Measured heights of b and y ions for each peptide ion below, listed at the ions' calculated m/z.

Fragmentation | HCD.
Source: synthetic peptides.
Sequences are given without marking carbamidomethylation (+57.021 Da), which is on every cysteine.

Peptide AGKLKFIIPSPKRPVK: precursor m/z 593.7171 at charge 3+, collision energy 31
129.066|2.3 <b(2)>
147.113|18.8 <y(1)>
257.161|9.6 <b(3)>
343.234|2.5 <y(3)>
362.745|22.9 <y(6)++>
370.245|21.7 <b(4)>
379.750|9.5 <b(7)++>
406.261|5.7 <y(7)++>
436.292|15.9 <b(8)++>
454.787|65.0 <y(8)++>
498.340|3.9 <b(5)>
499.335|3.8 <y(4)>
511.329|8.9 <y(9)++>
567.872|2.8 <y(10)++>
641.406|13.5 <y(11)++>
645.408|6.1 <b(6)>
705.453|20.9 <y(12)++>
724.483|34.3 <y(6)>
758.492|31.3 <b(7)>
761.995|19.5 <y(13)++>
811.515|15.2 <y(7)>
871.576|25.1 <b(8)>
908.568|100.0 <y(8)>
1021.652|3.2 <y(9)>

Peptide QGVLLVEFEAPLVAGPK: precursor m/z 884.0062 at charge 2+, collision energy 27
186.087|8.2 <b(2)>
244.166|2.8 <y(2)>
285.156|51.0 <b(3)>
301.187|9.1 <y(3)>
372.224|13.4 <y(4)>
398.240|25.3 <b(4)>
471.293|4.9 <y(5)>
511.324|23.2 <b(5)>
584.377|0.4 <y(6)>
610.392|12.8 <b(6)>
628.848|0.9 <y(12)++>
681.429|29.9 <y(7)>
685.390|0.7 <y(13)++>
739.435|6.9 <b(7)>
741.932|0.3 <y(14)++>
752.466|30.7 <y(8)>
791.466|0.3 <y(15)++>
881.509|31.0 <y(9)>
886.503|3.1 <b(8)>
1015.546|3.3 <b(9)>
1028.578|50.6 <y(10)>
1086.583|3.1 <b(10)>
1157.620|100.0 <y(11)>
1256.688|80.5 <y(12)>
1296.720|0.4 <b(12)>
1369.773|32.9 <y(13)>
1482.857|19.7 <y(14)>
1581.925|1.1 <y(15)>
1638.947|0.3 <y(16)>

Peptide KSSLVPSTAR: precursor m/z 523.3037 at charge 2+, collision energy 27
175.119|3.8 <y(1)>
216.134|10.5 <b(2)>
266.148|0.6 <y(5)++>
303.166|2.4 <b(3)>
315.682|0.5 <y(6)++>
416.250|6.5 <b(4)>
434.236|1.4 <y(4)>
515.319|32.0 <b(5)>
531.289|100.0 <y(5)>
630.357|22.6 <y(6)>
743.441|10.5 <y(7)>
830.473|33.6 <y(8)>
871.488|1.8 <b(9)>
917.505|62.5 <y(9)>

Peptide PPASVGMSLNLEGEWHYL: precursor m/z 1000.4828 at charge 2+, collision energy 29
195.113|10.4 <b(2)>
266.150|32.9 <b(3)>
295.165|13.0 <y(2)>
353.182|30.9 <b(4)>
432.224|82.0 <y(3)>
452.250|34.9 <b(5)>
618.303|35.3 <y(4)>
640.312|23.9 <b(7)>
727.344|12.5 <b(8)>
774.861|10.4 <y(13)++>
804.367|24.7 <y(6)>
840.428|19.2 <b(9)>
853.404|100.0 <b(16)++>
933.410|12.2 <y(7)>
934.935|52.2 <b(17)++>
951.956|13.5 <y(17)++>
954.471|25.6 <b(10)>
1046.494|5.3 <y(8)>
1067.555|15.6 <b(11)>
1160.537|10.6 <y(9)>
1196.598|21.9 <b(12)>
1253.620|4.9 <b(13)>
1360.653|12.3 <y(11)>
1382.662|60.5 <b(14)>
1548.715|20.5 <y(13)>
1568.741|28.7 <b(15)>